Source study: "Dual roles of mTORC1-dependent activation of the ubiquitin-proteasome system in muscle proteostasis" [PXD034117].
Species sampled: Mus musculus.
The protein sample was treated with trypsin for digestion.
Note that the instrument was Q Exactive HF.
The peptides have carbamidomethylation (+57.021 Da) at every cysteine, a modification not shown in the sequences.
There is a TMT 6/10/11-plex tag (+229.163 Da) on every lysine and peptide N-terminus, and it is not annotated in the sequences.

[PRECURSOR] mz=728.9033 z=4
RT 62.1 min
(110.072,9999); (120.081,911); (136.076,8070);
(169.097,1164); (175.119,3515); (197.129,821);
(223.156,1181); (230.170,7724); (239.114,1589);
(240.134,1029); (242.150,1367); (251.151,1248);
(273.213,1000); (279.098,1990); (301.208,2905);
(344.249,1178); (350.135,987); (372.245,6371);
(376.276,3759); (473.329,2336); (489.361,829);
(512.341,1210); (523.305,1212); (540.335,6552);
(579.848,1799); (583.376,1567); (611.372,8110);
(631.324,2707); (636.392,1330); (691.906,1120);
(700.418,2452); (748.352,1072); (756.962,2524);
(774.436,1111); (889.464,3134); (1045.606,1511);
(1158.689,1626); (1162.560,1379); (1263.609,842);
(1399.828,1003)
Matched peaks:
175.119	y1
631.324	y5
1045.606	y7
523.305	y7^2
1158.689	y8
579.848	y8^2
636.392	y9^2
1399.828	y10
700.418	y10^2
756.962	y11^2
301.208	b1
372.245	b2
540.335	b4
611.372	b5
774.436	b6
889.464	b7
1162.560	b10
1263.609	b11
691.906	y10-NH3^2
273.213	a1
344.249	a2
512.341	a4
583.376	a5
169.097	int AP
197.129	int PV
223.156	int HL-CO
239.114	int TH
240.134	int APA
242.150	int LQ
251.151	int HL
279.098	int YD
350.135	int AYD
110.072	immonium H
136.076	immonium Y
230.170	tag ion
Best hit: AAPAAYDASDTHLQILGKPVMER, probability 0.99
Modifications: only the fixed ones
Formula: C123[13C]8H212N32[15N]2O38S
Monoisotopic mass: 2911.5632 Da
Explained intensity: 91%
Protein match: Guanidinoacetate N-methyltransferase (Gamt, O35969)
Protein's organism: Mus musculus
Precursor neutral mass: 2911.584 Da
Stretches of unproven order: P3-A4, A8-D10, G17-K18, P19-E22